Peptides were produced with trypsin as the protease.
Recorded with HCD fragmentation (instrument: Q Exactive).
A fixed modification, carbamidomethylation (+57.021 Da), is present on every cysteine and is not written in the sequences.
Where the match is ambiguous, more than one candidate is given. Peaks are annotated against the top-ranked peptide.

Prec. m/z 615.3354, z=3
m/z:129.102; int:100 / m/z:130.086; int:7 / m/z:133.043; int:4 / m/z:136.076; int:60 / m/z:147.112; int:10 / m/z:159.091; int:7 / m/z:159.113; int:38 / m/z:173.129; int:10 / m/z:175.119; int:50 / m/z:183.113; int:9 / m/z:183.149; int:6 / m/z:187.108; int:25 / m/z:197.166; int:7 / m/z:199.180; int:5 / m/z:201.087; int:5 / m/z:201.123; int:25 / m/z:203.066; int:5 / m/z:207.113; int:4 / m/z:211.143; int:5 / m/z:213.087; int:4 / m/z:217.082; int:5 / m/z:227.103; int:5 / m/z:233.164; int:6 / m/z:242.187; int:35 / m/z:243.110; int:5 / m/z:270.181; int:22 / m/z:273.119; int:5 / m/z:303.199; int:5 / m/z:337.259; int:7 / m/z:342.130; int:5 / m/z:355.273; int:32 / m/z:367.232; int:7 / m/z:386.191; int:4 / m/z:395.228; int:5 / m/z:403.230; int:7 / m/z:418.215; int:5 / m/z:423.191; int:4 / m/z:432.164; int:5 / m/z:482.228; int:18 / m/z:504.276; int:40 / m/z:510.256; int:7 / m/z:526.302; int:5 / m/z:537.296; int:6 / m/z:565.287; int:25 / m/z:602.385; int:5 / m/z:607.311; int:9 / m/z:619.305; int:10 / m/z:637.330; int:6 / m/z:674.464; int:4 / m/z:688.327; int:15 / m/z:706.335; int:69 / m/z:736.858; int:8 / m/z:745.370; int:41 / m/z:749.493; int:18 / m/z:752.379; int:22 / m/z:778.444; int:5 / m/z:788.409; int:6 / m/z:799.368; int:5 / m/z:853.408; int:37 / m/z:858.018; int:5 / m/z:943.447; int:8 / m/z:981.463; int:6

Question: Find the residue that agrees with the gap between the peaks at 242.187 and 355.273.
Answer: It works out to 113.086, which fits leucine or isoleucine (L/I) (residue mass 113.084).

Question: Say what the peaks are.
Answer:
173.129 SI-CO internal
175.119 y1
183.113 SI-H2O internal
183.149 IP-CO internal
201.123 SI internal
203.066 SD internal
211.143 IP internal
217.082 DT internal
242.187 b2
243.110 NQ internal
273.119 y2-NH3
337.259 b3-H2O
355.273 b3
395.228 IPPS internal
403.230 y3
482.228 y8-H2O 2+
504.276 y4
619.305 y5
637.330 PPSINQ internal
688.327 y6-H2O
706.335 y6
736.858 y13-NH3 2+
745.370 y13 2+
749.493 b7
853.408 y7
981.463 y8

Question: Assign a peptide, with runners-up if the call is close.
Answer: LKIPPSINQFSDTLDR
Match confidence: very high, 99%
Lower-ranked matches: none in contention

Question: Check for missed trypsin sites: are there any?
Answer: Number missed: 1, directly after K2.

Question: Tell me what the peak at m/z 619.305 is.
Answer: What appears at m/z 619.305 is y5, namely the last 5 residues (DTLDR), charge 1+.

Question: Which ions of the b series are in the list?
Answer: b2, b3 and b7.